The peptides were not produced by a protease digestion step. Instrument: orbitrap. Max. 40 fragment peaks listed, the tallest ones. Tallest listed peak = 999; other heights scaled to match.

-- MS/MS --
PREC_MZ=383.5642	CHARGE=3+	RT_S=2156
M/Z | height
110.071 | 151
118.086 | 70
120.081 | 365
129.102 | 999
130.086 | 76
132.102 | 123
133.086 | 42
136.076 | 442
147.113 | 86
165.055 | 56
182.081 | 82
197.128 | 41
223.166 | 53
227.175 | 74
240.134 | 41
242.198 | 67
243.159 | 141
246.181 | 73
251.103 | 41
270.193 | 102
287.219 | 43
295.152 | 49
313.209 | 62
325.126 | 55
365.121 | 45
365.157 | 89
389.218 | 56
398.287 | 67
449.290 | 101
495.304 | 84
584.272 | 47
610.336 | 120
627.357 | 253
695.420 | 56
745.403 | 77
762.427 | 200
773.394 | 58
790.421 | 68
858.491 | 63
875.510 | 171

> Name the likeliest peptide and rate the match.
RLKNDYLKV (0.99)

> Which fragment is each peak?
y1 118.086, Imm-Y 136.076, a2 242.198, y2 246.181, b2 270.193, b3 398.287, b4-NH3 495.304, b5-NH3 610.336, b5 627.357, a6 762.427, b6-NH3 773.394, b6 790.421

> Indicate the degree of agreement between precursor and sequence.
Taking 383.5644 as the calculated m/z, the error equals -0.5 ppm.